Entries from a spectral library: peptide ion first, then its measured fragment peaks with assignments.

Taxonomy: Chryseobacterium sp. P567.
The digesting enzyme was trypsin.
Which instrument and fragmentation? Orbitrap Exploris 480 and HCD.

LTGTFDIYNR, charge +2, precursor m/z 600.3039
BEGIN PEAKS
1096.505 / 49
1086.520 / 400 [y9]
1068.508 / 71 [y9-H2O]
1042.493 / 39
985.472 / 999 [y8]
968.448 / 57 [y8-NH3]
967.462 / 113 [y8-H2O]
941.445 / 31
928.450 / 172 [y7]
827.403 / 480 [y6]
680.336 / 619 [y5]
663.310 / 48 [y5-NH3]
617.294 / 24 [b6-H2O]
568.323 / 211
567.822 / 23
565.309 / 806 [y4]
548.282 / 47 [y4-NH3]
534.255 / 29
522.220 / 26
506.263 / 24
504.206 / 26
484.234 / 53 [y8-H2O^2]
452.225 / 308 [y3]
435.198 / 93 [y3-NH3]
421.172 / 85 [int GTFD]
418.172 / 51
403.161 / 45
376.275 / 24
376.186 / 31 [int FDI]
372.281 / 24
364.150 / 44 [int TFD]
361.187 / 29
355.197 / 30 [b4-H2O]
289.162 / 98 [y2]
288.134 / 50
278.113 / 27 [int YN]
272.135 / 124 [y2-NH3]
263.103 / 61 [int FD]
260.139 / 28
260.124 / 61 [int TGT]
255.109 / 28
254.150 / 139 [b3-H2O]
242.113 / 84 [int TGT-H2O]
230.170 / 67
229.117 / 24 [int DI]
221.128 / 73
215.139 / 253 [b2]
214.119 / 42
202.078 / 136
201.123 / 25 [int DI-CO]
197.128 / 142 [b2-H2O]
187.144 / 520 [a2]
175.119 / 269 [y1]
169.133 / 100
159.076 / 155 [int TG]
158.092 / 42 [y1-NH3]
152.107 / 179
142.122 / 366
136.076 / 91 [Imm-Y]
125.107 / 99
120.081 / 244 [Imm-F]
113.071 / 38
112.087 / 36 [Imm-R-NH3]
110.071 / 54
END PEAKS
Match confidence: 0.99

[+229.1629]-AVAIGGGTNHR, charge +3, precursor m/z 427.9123
BEGIN PEAKS
811.414 / 22 [y8]
755.461 / 14 [b7]
698.333 / 506 [y7]
697.332 / 13
681.306 / 67 [y7-NH3]
680.321 / 41 [y7-H2O]
664.282 / 13
663.294 / 13
654.305 / 11
641.414 / 28 [b5]
641.312 / 120 [y6]
638.302 / 15
624.285 / 17 [y6-NH3]
593.314 / 36
584.396 / 59 [b4]
584.290 / 73 [y5]
567.264 / 11 [y5-NH3]
556.402 / 17 [a4]
542.230 / 13
527.269 / 46 [y4]
524.219 / 20
496.227 / 15
471.313 / 999 [b3]
470.310 / 27
443.318 / 88 [a3]
426.221 / 67 [y3]
409.195 / 25 [y3-NH3]
400.276 / 411 [b2]
399.296 / 17
372.281 / 58 [a2]
349.670 / 59 [y7^2]
341.157 / 16 [y7-NH3^2]
340.665 / 17 [y7-H2O^2]
332.153 / 15
321.212 / 15
321.160 / 70 [y6^2]
312.644 / 12 [y6-NH3^2]
312.178 / 50 [y2]
312.154 / 25 [y6-H2O^2]
303.641 / 11
301.208 / 109 [b1]
295.152 / 25 [y2-NH3]
292.649 / 60 [y5^2]
283.644 / 19 [y5-H2O^2]
273.212 / 27 [a1]
264.138 / 25 [y4^2]
262.151 / 55
255.133 / 16 [y4-H2O^2]
252.146 / 16
245.124 / 10
230.170 / 53 [tag ion]
202.078 / 81
196.588 / 10
175.119 / 133 [y1]
158.092 / 22 [y1-NH3]
157.133 / 12
115.050 / 25 [int GG]
112.087 / 14 [Imm-R-NH3]
110.071 / 50 [Imm-H]
END PEAKS
Match confidence: 0.99